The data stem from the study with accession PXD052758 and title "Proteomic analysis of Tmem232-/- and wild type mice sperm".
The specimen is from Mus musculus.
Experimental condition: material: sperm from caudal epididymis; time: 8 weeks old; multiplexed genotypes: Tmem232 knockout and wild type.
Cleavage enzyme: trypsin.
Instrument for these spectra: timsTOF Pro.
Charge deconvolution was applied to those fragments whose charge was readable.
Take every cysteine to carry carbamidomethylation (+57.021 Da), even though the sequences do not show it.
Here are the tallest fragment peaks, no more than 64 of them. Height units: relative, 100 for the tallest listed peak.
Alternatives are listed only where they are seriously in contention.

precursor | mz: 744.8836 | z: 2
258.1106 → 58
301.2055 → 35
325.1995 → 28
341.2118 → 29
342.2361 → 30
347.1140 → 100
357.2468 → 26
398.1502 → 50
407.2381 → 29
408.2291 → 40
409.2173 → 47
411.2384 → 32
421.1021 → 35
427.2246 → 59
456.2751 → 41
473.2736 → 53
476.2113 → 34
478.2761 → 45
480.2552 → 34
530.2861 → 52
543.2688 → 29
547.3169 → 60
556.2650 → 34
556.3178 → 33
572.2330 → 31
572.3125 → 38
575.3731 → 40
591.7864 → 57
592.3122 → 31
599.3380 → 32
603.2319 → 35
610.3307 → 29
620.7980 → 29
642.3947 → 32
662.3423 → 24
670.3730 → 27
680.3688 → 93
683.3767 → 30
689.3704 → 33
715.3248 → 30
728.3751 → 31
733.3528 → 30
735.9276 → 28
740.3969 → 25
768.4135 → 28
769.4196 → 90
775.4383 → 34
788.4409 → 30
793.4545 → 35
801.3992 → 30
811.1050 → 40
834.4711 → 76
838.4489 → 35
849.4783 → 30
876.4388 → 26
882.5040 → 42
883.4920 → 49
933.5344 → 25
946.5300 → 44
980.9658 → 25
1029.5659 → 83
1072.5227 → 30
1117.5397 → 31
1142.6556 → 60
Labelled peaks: 427.2246 y4, 769.4196 y8, 882.5040 y9, 1029.5659 y10, 1142.6556 y11, 347.1140 b2, 409.2173 y4-H2O, 480.2552 y5-H2O
Call: WCLFLGTLAHSLA (confidence 85%); alternatively none of these (confidence 15%)
Modified residues: only the fixed ones
Error: -4.6 ppm
Intensity explained: 20%
Cleavages seen: 5 of 12
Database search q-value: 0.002
From protein: Alpha-N-acetylglucosaminidase (Naglu, O88325)
Position in protein: 673-685
Organism: Mus musculus